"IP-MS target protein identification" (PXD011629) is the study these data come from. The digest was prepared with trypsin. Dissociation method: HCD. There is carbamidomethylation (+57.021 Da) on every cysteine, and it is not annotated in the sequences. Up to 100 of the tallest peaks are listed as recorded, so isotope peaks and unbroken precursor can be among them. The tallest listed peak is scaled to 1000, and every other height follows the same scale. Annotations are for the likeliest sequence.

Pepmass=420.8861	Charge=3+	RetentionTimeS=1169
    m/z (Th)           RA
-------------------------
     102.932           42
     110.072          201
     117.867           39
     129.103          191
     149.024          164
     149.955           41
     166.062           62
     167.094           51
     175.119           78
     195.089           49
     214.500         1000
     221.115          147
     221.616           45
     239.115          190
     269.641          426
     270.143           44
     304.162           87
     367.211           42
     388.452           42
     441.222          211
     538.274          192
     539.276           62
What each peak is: [(175.119, "y1"), (304.162, "y2"), (441.222, "y3"), (221.115, "y3²⁺"), (538.274, "y4"), (269.641, "y4²⁺"), (239.115, "b2"), (367.211, "b3"), (110.072, "imm(H)"), (221.616, "y3²⁺ 13C"), (270.143, "y4²⁺ 13C"), (539.276, "y4 13C")]
Interpretation: THKLQDPHER
Est. probability: 99%
Competing matches: none
PTMs: none; Formula: C53H85N19O17; Calculated monoisotopic mass: 1259.6371 Da; Error: -0.5 ppm; Share of listed intensity explained: 51%; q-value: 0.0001